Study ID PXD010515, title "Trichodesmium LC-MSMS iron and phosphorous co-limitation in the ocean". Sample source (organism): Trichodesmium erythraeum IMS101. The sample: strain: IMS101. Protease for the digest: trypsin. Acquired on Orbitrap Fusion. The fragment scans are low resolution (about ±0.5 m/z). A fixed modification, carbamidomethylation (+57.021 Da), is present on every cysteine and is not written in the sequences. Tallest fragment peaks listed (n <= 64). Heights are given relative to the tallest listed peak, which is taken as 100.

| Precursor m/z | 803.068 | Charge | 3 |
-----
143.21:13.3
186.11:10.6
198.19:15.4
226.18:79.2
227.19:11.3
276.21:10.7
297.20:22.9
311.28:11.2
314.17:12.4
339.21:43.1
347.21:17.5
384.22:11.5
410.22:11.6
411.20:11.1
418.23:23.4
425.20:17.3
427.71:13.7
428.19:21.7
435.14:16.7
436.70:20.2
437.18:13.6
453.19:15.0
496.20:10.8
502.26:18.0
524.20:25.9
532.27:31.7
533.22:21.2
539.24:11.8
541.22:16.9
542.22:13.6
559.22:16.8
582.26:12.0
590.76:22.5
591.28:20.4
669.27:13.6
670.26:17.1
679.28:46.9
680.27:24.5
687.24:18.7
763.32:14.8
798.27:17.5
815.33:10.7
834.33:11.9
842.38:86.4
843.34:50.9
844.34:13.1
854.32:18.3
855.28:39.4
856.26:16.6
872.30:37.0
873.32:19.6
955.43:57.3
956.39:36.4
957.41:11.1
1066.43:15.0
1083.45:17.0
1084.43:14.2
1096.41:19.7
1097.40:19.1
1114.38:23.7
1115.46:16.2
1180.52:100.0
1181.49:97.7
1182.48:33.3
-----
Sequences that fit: {"QGQSSAQQGLELPQIYFNAAEK": "confident"}
Monoisotopic mass: 2406.1816 Da
Matched intensity: 56%
Cleavages seen: 16 of 21
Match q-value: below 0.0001
Explained peaks: b2 = 186.11 | y2 = 276.21 | b3 = 314.17 | y3 = 347.21 | y4 = 418.23 | y5 = 532.27 | b6-H2O = 541.22 | b6 = 559.22 | y10^2+ = 590.76 | b7-H2O = 669.27 | b7-NH3 = 670.26 | y6 = 679.28 | y6 iso1 = 680.27 | b7 = 687.24 | b8-NH3 = 798.27 | b8 = 815.33 | y7 = 842.38 | y7 iso1 = 843.34 | b9-H2O = 854.32 | b9-NH3 = 855.28 | b9-NH3 iso1 = 856.26 | b9 = 872.30 | b9 iso1 = 873.32 | y8 = 955.43 | y8 iso1 = 956.39 | b20^2+ or y9-NH3 = 1066.43 | y9 = 1083.45 | y9 iso1 = 1084.43 | b11-H2O = 1096.41 | b11 = 1114.38 | b11 iso1 = 1115.46 | y10 = 1180.52